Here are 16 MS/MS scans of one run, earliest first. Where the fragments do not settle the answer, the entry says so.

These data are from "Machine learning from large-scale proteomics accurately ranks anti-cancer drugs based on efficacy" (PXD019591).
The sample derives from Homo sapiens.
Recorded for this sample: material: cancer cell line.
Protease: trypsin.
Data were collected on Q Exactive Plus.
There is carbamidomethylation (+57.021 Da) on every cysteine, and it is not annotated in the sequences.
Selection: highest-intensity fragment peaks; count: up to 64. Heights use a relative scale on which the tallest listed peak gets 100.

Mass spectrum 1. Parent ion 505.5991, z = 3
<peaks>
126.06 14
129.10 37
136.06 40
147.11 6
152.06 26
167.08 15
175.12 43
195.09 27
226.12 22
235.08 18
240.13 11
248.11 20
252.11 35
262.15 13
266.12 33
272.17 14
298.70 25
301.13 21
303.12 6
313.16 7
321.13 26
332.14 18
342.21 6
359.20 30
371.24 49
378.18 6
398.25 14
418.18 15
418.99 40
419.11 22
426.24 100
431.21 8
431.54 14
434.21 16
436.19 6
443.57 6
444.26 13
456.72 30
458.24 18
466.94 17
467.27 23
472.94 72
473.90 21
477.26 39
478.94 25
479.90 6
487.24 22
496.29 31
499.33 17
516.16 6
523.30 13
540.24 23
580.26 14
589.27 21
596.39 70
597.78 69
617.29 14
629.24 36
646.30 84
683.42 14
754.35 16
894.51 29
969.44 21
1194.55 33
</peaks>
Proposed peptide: RSS[Phospho]LPPNSPKPVR
Probability: 70%
Alternative assignments: RS[Phospho]SLPPNSPKPVR (25%)
The site of the modification is ambiguous.
Fragment annotation under the best match: 426.24 = b4-H3PO4+ | 472.94 = parent-H3PO4+++ | 596.39 = y5+ | 371.24 = y3+ | 175.12 = y1+ | 496.29 = y9++ | 894.51 = y8+ | 298.70 = y5++ | 499.33 = y4+ | 683.42 = y6+ | 523.30 = b5-H3PO4+ | 262.15 = b5-H3PO4++ | 313.16 = b3-H3PO4+ | 342.21 = y6++

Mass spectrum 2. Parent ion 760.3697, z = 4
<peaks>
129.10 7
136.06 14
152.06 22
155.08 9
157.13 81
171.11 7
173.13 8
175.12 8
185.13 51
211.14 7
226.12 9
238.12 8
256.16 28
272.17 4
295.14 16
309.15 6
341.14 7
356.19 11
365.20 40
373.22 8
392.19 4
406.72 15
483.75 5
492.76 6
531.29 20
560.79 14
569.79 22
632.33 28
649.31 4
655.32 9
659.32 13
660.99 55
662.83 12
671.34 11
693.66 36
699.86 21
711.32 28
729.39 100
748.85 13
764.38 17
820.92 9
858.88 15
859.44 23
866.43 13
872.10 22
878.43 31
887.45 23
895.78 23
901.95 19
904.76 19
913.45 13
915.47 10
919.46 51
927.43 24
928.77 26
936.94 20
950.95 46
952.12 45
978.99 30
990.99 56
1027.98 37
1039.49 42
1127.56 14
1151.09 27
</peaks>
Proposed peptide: ALAAGADS[Phospho]PKTEEARPSPAPGPGTPTGTPTR
Probability: 70%
Alternative assignments: ALAAGADSPKT[Phospho]EEARPSPAPGPGTPTGTPTR (10%); ALAAGADSPKTEEARPS[Phospho]PAPGPGTPTGTPTR (5%)
The site of the modification is ambiguous.
Fragment annotation under the best match: 729.39 = y7+ | 157.13 = a2+ | 185.13 = b2+ | 950.95 = b19++ | 952.12 = y29+++ | 365.20 = y7++ | 1027.98 = b21++ | 978.99 = b21-H3PO4++ | 632.33 = y6+ | 256.16 = b3+ | 887.45 = y9+ | 859.44 = y18++ | 569.79 = y12++ | 531.29 = y5+ | 901.95 = b19-H3PO4++ | 904.76 = y27+++ | 406.72 = y8-H2O++ | 560.79 = y12-H2O++ | 866.43 = b18-H3PO4++ | 356.19 = y3-NH3+ | 915.47 = y19-NH3++ | 226.12 = int APG | 155.08 = int PG | 175.12 = y1+ | 373.22 = y3+ | 309.15 = int PGPG | 492.76 = y10++ | 483.75 = y10-H2O++

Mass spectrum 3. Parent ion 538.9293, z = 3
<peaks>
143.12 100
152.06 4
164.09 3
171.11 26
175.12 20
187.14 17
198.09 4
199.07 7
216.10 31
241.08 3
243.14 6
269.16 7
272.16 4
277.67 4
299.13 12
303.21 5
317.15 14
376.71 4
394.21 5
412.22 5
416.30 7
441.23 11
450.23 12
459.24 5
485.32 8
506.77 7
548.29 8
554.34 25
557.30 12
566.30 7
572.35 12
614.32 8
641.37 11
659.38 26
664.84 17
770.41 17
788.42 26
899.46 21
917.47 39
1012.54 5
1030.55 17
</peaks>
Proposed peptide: GITNTLEESSS[Phospho]LKR
Probability: 85%
Alternative assignments: GITNTLEESS[Phospho]SLKR (10%)
The site of the modification is ambiguous.
Theoretical neutral mass: 1613.7662 Da | Share of listed intensity explained: 63% | Cleavages seen: 5 of 13 | Order taken from the database: G1-I2, N4-S11
Fragment annotation under the best match: 143.12 = a2+ | 917.47 = y8-H3PO4+ | 216.10 = int TN | 659.38 = y6-H3PO4+ | 171.11 = b2+ | 788.42 = y7-H3PO4+ | 175.12 = y1+ | 1030.55 = y9-H3PO4+ | 317.15 = int TNT | 299.13 = int TNT-H2O | 572.35 = y5-H3PO4+ | 485.32 = y4-H3PO4+ | 566.30 = y10-H3PO4++ | 416.30 = y3+ | 243.14 = int LE | 459.24 = y8-H3PO4++ | 303.21 = y2+ | 272.16 = b3+ | 198.09 = int TN-H2O

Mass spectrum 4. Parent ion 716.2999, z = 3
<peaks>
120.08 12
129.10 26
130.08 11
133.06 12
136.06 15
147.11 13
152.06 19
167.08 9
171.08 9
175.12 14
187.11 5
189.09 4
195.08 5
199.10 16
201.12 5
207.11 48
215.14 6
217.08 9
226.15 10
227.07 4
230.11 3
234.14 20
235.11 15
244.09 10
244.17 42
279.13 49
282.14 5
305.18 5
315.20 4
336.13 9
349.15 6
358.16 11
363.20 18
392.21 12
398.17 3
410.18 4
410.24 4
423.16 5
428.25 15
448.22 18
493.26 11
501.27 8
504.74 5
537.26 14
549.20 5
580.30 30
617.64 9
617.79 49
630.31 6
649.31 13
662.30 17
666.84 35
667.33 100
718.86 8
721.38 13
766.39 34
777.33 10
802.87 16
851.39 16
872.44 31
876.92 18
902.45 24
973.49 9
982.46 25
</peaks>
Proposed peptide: SFNYS[Phospho]PNSSTSEVSSTSASK
Probability: 70%
Alternative assignments: SFNYSPNS[Phospho]STSEVSSTSASK (10%); SFNYSPNSS[Phospho]TSEVSSTSASK (10%)
The site of the modification is ambiguous.
Fragment annotation under the best match: 667.33 = y7+ | 207.11 = a2+ | 766.39 = y8+ | 580.30 = y6+ | 129.10 = y1-H2O+ | 982.46 = y10+ | 234.14 = y2+ | 448.22 = y9++ | 235.11 = b2+ | 649.31 = y7-H2O+ | 147.11 = y1+ | 120.08 = imm(F) | 392.21 = y4+ | 130.08 = y1-NH3+ | 493.26 = y5+ | 349.15 = b3+ | 305.18 = y3+

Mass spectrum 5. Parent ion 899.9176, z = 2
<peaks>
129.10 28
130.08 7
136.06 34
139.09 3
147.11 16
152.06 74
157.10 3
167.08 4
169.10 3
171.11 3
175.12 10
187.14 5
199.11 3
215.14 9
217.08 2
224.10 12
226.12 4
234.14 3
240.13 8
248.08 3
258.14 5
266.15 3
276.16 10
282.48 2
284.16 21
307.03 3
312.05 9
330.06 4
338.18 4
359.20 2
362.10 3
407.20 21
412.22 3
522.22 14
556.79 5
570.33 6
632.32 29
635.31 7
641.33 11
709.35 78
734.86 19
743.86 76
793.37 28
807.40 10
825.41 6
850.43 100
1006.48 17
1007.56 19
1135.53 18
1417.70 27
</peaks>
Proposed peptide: TLS[Phospho]PGKENVSALDMEK
Probability: 99%
Theoretical neutral mass: 1797.8220 Da | Share of listed intensity explained: 52% | Cleavages seen: 10 of 15 | Order taken from the database: T1-L2, P4-G5, N8-V9, S10-L12
Fragment annotation: 709.35 = y13++ | 743.86 = y14-H3PO4++ | 632.32 = y11++ | 129.10 = y1-H2O+ | 793.37 = y7+ | 1417.70 = y13+ | 407.20 = y3+ | 284.16 = b3-H3PO4+ | 1135.53 = y10+ | 1006.48 = y9+ | 147.11 = y1+ | 522.22 = y4+ | 276.16 = y2+ | 215.14 = b2+ | 130.08 = y1-NH3+ | 258.14 = y2-H2O+ | 187.14 = a2+ | 412.22 = int PGKE

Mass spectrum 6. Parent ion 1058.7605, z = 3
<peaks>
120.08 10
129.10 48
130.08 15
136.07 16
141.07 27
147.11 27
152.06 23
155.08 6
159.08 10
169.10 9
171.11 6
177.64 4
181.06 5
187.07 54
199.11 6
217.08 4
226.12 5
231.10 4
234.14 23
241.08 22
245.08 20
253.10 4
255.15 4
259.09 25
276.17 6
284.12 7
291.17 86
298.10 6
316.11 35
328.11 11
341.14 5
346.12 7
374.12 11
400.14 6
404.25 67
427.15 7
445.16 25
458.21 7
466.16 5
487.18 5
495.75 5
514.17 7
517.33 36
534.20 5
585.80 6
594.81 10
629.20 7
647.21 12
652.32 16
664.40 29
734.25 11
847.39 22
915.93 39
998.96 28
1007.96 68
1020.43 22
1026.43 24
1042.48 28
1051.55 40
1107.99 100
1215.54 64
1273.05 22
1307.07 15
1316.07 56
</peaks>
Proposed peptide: ADEESDSQMS[Phospho]PSHSSTDDHSNWFIIGSK
Probability: 80%
Alternative assignments: ADEESDSQMSPS[Phospho]HSSTDDHSNWFIIGSK (15%)
The site of the modification is ambiguous.
Fragment annotation under the best match: 1107.99 = y20-H3PO4++ | 291.17 = y3+ | 1007.96 = y18++ | 404.25 = y4+ | 1215.54 = y22-H3PO4++ | 187.07 = b2+ | 129.10 = y1-H2O+ | 1051.55 = y9+ | 915.93 = y16++ | 517.33 = y5+ | 316.11 = b3+ | 664.40 = y6+ | 998.96 = y18-H2O++ | 1042.48 = y19-H3PO4++ | 147.11 = y1+ | 259.09 = int EE | 445.16 = b4+ | 234.14 = y2+ | 847.39 = y15++ | 1273.05 = y23-H3PO4++ | 241.08 = int EE-H2O | 245.08 = int DE | 652.32 = y11++ | 130.08 = y1-NH3+ | 647.21 = b6+ | 374.12 = int DEE | 734.25 = b7+ | 328.11 = int EES-H2O | 159.08 = a2+ | 120.08 = imm(F) | 594.81 = y10++ | 514.17 = b5-H2O+ | 629.20 = b6-H2O+ | 427.15 = b4-H2O+ | 346.12 = int EES | 298.10 = b3-H2O+ | 171.11 = int IG | 585.80 = y10-H2O++ | 231.10 = int EE-CO | 217.08 = int ES

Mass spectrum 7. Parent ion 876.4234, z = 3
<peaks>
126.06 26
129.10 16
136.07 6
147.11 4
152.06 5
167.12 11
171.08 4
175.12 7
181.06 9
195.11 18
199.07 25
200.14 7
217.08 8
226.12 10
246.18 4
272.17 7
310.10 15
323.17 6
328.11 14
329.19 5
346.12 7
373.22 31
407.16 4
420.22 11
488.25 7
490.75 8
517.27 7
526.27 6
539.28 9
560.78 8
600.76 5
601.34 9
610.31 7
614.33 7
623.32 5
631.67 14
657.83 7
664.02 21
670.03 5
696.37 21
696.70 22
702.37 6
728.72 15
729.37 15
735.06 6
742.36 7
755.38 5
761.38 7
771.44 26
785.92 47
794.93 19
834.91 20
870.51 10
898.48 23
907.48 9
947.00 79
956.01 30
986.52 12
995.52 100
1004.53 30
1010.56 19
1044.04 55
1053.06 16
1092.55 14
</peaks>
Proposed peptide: [Acetyl]-SSEPPPPPQPPTHQAS[Phospho]VGLLDTPR
Probability: 98%
Theoretical neutral mass: 2626.2428 Da | Share of listed intensity explained: 57% | Cleavages seen: 10 of 23 | Order taken from the database: S1-S2, P4-Q9, P10-S16, G18-L19
Fragment annotation: 995.52 = y19-H3PO4++ | 947.00 = y18-H3PO4++ | 1044.04 = y20-H3PO4++ | 785.92 = y15-H3PO4++ | 373.22 = y3+ | 771.44 = y7+ | 199.07 = b2-H2O+ | 898.48 = y17-H3PO4++ | 834.91 = y15++ | 1010.56 = y10-H3PO4+ | 195.11 = int PP | 328.11 = b3-H2O+ | 420.22 = int PPPQ | 167.12 = int PP-CO | 226.12 = int PQ | 870.51 = y8+ | 601.34 = y5+ | 217.08 = b2+ | 761.38 = y21+++ | 175.12 = y1+ | 614.33 = int PPPPPQ | 272.17 = y2+ | 517.27 = int PPPPQ | 488.25 = y4+ | 346.12 = b3+ | 323.17 = int PPQ

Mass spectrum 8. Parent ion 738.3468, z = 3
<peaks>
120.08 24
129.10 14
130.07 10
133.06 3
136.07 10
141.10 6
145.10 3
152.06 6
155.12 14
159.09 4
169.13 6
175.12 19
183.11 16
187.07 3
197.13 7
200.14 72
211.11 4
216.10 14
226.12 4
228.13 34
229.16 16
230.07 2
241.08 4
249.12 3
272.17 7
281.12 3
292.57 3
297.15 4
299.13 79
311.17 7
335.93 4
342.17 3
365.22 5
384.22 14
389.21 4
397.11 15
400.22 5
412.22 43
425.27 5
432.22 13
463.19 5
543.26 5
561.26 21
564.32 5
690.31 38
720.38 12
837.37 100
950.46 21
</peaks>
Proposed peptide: NITAQVS[Phospho]IQNNLFEEQER
Probability: 90%
Theoretical neutral mass: 2212.0161 Da | Share of listed intensity explained: 50% | Cleavages seen: 8 of 17 | Order taken from the database: N1-I2, T3-A4, Q5-N11, Q16-E17
Fragment annotation: 837.37 = y6+ | 200.14 = a2+ | 690.31 = y5+ | 228.13 = b2+ | 120.08 = imm(F) | 950.46 = y7+ | 561.26 = y4+ | 175.12 = y1+ | 432.22 = y3+ | 311.17 = b3-H2O+ | 400.22 = b4+ | 211.11 = b2-NH3+ | 342.17 = int NNL

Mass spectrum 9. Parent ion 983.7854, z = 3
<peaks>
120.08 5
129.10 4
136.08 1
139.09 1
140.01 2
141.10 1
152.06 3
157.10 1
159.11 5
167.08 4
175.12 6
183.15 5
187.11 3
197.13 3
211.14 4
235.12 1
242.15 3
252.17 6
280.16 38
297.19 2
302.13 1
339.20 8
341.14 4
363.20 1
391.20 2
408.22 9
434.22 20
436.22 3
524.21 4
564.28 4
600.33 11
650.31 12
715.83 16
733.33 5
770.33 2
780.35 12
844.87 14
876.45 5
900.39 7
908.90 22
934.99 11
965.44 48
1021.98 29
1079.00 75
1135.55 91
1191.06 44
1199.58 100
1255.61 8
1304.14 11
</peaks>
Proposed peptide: SSS[Phospho]PLQLNLLQEEMPRPSESPDQMR
Probability: 60%
Alternative assignments: SS[Phospho]SPLQLNLLQEEMPRPSESPDQMR (20%); S[Phospho]SSPLQLNLLQEEMPRPSESPDQMR (15%)
The site of the modification is ambiguous.
Fragment annotation under the best match: 1199.58 = y20++ | 1135.55 = y19++ | 1079.00 = y18++ | 965.44 = y16++ | 1191.06 = y20-NH3++ | 1021.98 = y17++ | 908.90 = y15++ | 434.22 = y3+ | 715.83 = y12++ | 844.87 = y14++ | 650.31 = y11++ | 780.35 = y13++ | 339.20 = int PLQ | 900.39 = y15-NH3++ | 175.12 = y1+ | 183.15 = int PL-CO | 733.33 = y6+ | 341.14 = b4-H3PO4+ | 211.14 = int PL | 242.15 = int LQ

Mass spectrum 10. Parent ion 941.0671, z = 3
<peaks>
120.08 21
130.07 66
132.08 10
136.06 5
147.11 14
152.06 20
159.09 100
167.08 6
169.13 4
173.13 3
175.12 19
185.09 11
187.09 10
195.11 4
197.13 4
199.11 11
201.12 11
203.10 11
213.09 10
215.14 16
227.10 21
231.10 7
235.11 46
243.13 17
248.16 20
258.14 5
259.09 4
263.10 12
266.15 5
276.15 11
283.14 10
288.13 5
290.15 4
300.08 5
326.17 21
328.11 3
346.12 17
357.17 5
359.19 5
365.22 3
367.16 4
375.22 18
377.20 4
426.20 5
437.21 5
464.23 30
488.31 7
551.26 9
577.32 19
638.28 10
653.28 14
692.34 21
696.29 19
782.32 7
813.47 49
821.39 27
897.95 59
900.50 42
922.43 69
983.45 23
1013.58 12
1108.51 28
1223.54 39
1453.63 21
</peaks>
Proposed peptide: GAWKNS[Phospho]VEEWTTEDWTEDLSETK
Probability: 95%
Theoretical neutral mass: 2820.1804 Da | Share of listed intensity explained: 39% | Cleavages seen: 11 of 22 | Order taken from the database: G1-T11, T12-E13
Fragment annotation: 159.09 = imm(W) | 922.43 = y8+ | 1223.54 = y10+ | 464.23 = y4+ | 1108.51 = y9+ | 821.39 = y7+ | 983.45 = b9-H3PO4+ | 1453.63 = y12+ | 692.34 = y6+ | 248.16 = y2+ | 577.32 = y5+ | 346.12 = int TED | 147.11 = y1+ | 359.19 = y3-H2O+ | 377.20 = y3+ | 328.11 = int TED-H2O

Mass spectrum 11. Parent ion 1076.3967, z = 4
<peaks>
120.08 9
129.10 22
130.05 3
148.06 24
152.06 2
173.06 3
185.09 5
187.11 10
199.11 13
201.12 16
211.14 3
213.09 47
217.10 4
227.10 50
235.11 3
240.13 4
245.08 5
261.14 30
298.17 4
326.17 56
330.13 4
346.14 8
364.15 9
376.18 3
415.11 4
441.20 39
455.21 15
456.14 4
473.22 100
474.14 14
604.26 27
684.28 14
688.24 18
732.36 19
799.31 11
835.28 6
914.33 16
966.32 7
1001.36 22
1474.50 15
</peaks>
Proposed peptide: FSEMMNNM[Oxidation]GGDEDVDLPEVDGADDDS[Phospho]QDSDDEKMPDLE
Probability: 20%
Alternative assignments: FSEM[Oxidation]MNNMGGDEDVDLPEVDGADDDSQDS[Phospho]DDEKMPDLE (15%); FSEMM[Oxidation]NNMGGDEDVDLPEVDGADDDS[Phospho]QDSDDEKMPDLE (15%); FSEM[Oxidation]MNNMGGDEDVDLPEVDGADDDS[Phospho]QDSDDEKMPDLE (10%); other (40%)
The site of the modification is ambiguous.
Fragment annotation under the best match: 473.22 = y4+ | 326.17 = int DLP | 227.10 = int PE | 213.09 = int PD | 441.20 = int PEVD | 261.14 = y2+ | 604.26 = y5+ | 148.06 = y1+ | 1001.36 = b8+ | 732.36 = y6+ | 455.21 = y4-H2O+ | 1474.50 = b13+ | 199.11 = int PE-CO | 120.08 = imm(F) | 364.15 = b3+ | 346.14 = b3-H2O+ | 245.08 = int DE | 185.09 = int PD-CO | 330.13 = int DVD | 217.10 = b2-H2O+ | 235.11 = b2+ | 173.06 = int GD | 130.05 = y1-H2O+ | 211.14 = int LP

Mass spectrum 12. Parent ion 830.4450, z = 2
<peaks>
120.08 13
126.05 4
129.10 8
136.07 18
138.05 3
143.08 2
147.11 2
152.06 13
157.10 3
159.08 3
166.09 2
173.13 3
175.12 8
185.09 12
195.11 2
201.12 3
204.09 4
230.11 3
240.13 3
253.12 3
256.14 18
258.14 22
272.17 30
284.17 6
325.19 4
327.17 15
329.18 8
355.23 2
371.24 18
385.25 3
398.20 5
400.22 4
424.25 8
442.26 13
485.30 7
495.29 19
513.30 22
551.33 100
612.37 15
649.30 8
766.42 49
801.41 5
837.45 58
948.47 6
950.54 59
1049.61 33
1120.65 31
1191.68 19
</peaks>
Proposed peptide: TGVLAAVLASQPS[Phospho]IPR
Probability: 99%
Theoretical neutral mass: 1658.8757 Da | Share of listed intensity explained: 76% | Cleavages seen: 9 of 15 | Order taken from the database: T1-G2, L4-A5, L8-Q11, P12-S13
Fragment annotation: 551.33 = y5-H3PO4+ | 950.54 = y9-H3PO4+ | 837.45 = y8-H3PO4+ | 766.42 = y7-H3PO4+ | 1049.61 = y10-H3PO4+ | 1120.65 = y11-H3PO4+ | 272.17 = y2+ | 258.14 = b3+ | 513.30 = b6+ | 495.29 = b6-H2O+ | 1191.68 = y12-H3PO4+ | 612.37 = b7+ | 442.26 = b5+ | 129.10 = int GV-CO | 424.25 = b5-H2O+ | 175.12 = y1+ | 649.30 = y5+ | 485.30 = a6+ | 400.22 = int LASQ | 385.25 = y3+ | 159.08 = b2+ | 157.10 = int GV | 240.13 = b3-H2O+ | 355.23 = int VLAA | 143.08 = int AA

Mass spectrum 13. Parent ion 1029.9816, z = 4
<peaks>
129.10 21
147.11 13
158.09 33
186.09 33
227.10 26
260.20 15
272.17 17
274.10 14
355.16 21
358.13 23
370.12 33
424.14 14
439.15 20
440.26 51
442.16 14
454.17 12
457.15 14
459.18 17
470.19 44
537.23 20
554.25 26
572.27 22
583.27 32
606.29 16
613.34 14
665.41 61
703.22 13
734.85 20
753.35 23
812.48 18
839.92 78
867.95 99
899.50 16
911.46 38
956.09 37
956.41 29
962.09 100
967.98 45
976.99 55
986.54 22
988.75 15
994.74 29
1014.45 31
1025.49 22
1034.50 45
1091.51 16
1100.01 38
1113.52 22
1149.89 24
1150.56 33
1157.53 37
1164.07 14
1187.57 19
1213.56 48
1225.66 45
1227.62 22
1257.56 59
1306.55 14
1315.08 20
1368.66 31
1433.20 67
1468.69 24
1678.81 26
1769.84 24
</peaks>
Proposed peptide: NAGDTLPQEDLPLTKPEMFENPLY[Phospho]GS[Phospho]LSSFPKPAPR
Probability: 90%
Theoretical neutral mass: 4115.8993 Da | Share of listed intensity explained: 40% | Cleavages seen: 10 of 35 | Order taken from the database: N1-A2, G3-D4, P7-L27, P31-K32, P33-A34, P35-R36
Fragment annotation: 839.92 = y15-H3PO4++ | 1433.20 = y25-H3PO4++ | 665.41 = y6+ | 440.26 = y4+ | 1213.56 = y21-H3PO4++ | 1225.66 = y12-H3PO4+ | 470.19 = int PQED | 186.09 = b2+ | 158.09 = a2+ | 583.27 = int PQEDL | 554.25 = b6-H2O+ | 1468.69 = y13-H3PO4+ | 358.13 = b4+ | 986.54 = y9+ | 572.27 = b6+ | 355.16 = int PQE | 734.85 = y13-H3PO4++ | 812.48 = y7+ | 459.18 = b5+ | 272.17 = y2+ | 899.50 = y8+ | 613.34 = y12-H3PO4++ | 274.10 = int GDT | 442.16 = b5-NH3+ | 454.17 = int PLY[Phospho]

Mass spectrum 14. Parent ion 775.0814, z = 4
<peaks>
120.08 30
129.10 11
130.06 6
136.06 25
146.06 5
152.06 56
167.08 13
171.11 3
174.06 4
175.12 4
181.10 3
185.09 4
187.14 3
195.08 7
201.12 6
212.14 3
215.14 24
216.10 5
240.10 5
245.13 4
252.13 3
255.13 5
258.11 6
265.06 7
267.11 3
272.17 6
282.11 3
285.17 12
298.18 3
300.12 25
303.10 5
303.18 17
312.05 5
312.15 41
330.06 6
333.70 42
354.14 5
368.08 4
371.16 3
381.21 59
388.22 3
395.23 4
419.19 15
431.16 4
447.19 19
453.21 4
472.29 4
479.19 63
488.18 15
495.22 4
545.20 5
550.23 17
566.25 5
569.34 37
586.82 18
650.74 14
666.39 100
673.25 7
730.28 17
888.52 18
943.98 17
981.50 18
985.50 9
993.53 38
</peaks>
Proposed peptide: KTS[Phospho]FDQDS[Phospho]DVDIFPSDFPTEPPSLPR
Probability: 35%
Alternative assignments: KT[Phospho]SFDQDS[Phospho]DVDIFPSDFPTEPPSLPR (25%); KT[Phospho]S[Phospho]FDQDSDVDIFPSDFPTEPPSLPR (25%); other (15%)
The site of the modification is ambiguous.
Fragment annotation under the best match: 666.39 = y6+ | 333.70 = y6++ | 993.53 = y9+ | 569.34 = y5+ | 120.08 = imm(F) | 300.12 = int PSD | 447.19 = int FPSD | 650.74 = b11-H3PO4++ | 285.17 = y5++ | 272.17 = y2+ | 395.23 = int PPSL | 175.12 = y1+ | 472.29 = y4+ | 212.14 = b2-H2O+ | 298.18 = int PSL | 282.11 = int PSD-H2O

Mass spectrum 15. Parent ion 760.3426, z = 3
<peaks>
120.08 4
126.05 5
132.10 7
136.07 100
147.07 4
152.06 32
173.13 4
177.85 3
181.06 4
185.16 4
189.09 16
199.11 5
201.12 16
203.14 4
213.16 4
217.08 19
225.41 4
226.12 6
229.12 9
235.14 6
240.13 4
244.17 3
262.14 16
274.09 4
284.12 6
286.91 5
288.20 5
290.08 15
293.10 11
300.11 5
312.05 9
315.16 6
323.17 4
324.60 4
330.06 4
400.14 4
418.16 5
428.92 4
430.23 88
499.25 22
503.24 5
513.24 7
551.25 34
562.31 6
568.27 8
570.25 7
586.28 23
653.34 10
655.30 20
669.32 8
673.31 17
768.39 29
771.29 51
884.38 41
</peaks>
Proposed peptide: SESGGLGVSMVEYVLSSS[Phospho]PADK
Probability: 90%
Theoretical neutral mass: 2278.0076 Da | Share of listed intensity explained: 63% | Cleavages seen: 6 of 21 | Order taken from the database: S1-E2, S3-G5, L6-V14, S16-S18, P19-A20, D21-K22
Fragment annotation: 136.07 = imm(Y) | 430.23 = y4+ | 771.29 = y7+ | 884.38 = y8+ | 586.28 = y6-H3PO4+ | 499.25 = y5-H3PO4+ | 217.08 = b2+ | 673.31 = y7-H3PO4+ | 262.14 = y2+ | 201.12 = int LS | 189.09 = a2+ | 229.12 = int VE | 669.32 = b8-H2O+ | 570.25 = b7-H2O+ | 513.24 = b6-H2O+ | 315.16 = y3-H2O+ | 284.12 = int PAD | 418.16 = b5+ | 400.14 = b5-H2O+ | 213.16 = int VL | 173.13 = int LS-CO | 185.16 = int VL-CO

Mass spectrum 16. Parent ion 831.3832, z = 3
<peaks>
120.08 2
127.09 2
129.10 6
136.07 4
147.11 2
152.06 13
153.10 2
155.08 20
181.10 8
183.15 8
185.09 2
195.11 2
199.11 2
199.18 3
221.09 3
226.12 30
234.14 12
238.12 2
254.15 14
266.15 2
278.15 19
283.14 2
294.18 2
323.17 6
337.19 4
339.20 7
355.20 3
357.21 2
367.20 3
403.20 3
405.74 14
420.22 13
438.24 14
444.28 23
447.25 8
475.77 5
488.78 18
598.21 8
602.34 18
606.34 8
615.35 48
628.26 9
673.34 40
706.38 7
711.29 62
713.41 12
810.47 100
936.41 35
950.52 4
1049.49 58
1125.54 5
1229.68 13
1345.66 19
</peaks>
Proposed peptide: T[Phospho]PPCCLPQIPGVTT[Phospho]PPTAPLSK
Probability: 85%
Alternative assignments: T[Phospho]PPCCLPQIPGVT[Phospho]TPPTAPLSK (15%)
The site of the modification is ambiguous.
Theoretical neutral mass: 2491.1293 Da | Share of listed intensity explained: 67% | Cleavages seen: 6 of 21 | Order taken from the database: T1-I9, P10-T14, P16-A18, P19-L20
Fragment annotation under the best match: 810.47 = y8+ | 711.29 = b6-H3PO4+ | 1049.49 = b9-H3PO4+ | 673.34 = y13++ | 936.41 = b8-H3PO4+ | 444.28 = y4+ | 155.08 = int PG | 278.15 = b3-H3PO4+ | 1345.66 = y13+ | 254.15 = int PGV | 405.74 = y8++ | 234.14 = y2+ | 713.41 = y7+ | 628.26 = int PPCCL | 447.25 = y9-H3PO4++ | 181.10 = b2-H3PO4+ | 598.21 = b5-H3PO4+ | 339.20 = int LPQ | 129.10 = y1-H2O+ | 355.20 = int PGVT | 367.20 = int PPTA | 147.11 = y1+ | 199.11 = int PT | 357.21 = y7++ | 195.11 = int PP | 127.09 = int PG-CO